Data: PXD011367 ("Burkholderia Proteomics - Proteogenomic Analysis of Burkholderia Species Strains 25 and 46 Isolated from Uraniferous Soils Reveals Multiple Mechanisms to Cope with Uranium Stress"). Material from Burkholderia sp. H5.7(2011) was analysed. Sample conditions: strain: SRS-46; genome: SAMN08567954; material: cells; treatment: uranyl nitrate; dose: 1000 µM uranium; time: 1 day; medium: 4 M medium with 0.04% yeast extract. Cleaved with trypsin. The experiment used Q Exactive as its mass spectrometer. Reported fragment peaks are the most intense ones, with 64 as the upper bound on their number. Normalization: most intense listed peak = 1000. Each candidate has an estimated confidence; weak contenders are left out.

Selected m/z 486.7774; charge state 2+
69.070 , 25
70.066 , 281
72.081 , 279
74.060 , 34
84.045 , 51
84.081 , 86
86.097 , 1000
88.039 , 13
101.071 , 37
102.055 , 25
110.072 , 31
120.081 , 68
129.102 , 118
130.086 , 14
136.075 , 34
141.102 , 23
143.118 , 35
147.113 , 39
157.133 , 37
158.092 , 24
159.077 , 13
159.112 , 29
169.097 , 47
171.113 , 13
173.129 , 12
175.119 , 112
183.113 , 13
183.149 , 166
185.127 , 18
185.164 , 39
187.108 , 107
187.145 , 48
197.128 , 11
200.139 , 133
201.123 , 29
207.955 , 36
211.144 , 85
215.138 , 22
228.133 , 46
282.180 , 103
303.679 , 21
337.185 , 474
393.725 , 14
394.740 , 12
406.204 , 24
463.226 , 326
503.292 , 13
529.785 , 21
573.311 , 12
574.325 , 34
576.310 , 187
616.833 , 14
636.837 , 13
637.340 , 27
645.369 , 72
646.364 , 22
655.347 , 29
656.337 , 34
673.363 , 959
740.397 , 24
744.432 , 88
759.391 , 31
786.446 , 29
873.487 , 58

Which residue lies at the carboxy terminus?
It is arginine (R).

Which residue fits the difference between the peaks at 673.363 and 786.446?
Observed difference: 113.083. Matching residue: leucine or isoleucine (L/I). Residue mass: 113.084.

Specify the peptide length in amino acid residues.
The peptide has 10 residues.

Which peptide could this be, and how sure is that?
VSIPLGGSSR (very high)

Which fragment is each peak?
70.066,imm P
72.081,imm V
86.097,imm L/I
143.118,LG-CO internal
158.092,y1-NH3
159.112,a2
169.097,b2-H2O
171.113,LG internal
173.129,SI-CO internal
175.119,y1
183.113,SI-H2O internal
183.149,IP-CO internal
187.108,b2
201.123,SI internal
211.144,IP internal
228.133,LGG internal
282.180,b3-H2O
337.185,y7²⁺
393.725,y8²⁺
406.204,y4
463.226,y5
576.310,y6
655.347,y7-H2O
656.337,y7-NH3
673.363,y7
786.446,y8

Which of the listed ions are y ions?
y1, y4, y5, y6, y7 and y8.

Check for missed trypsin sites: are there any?
There are none.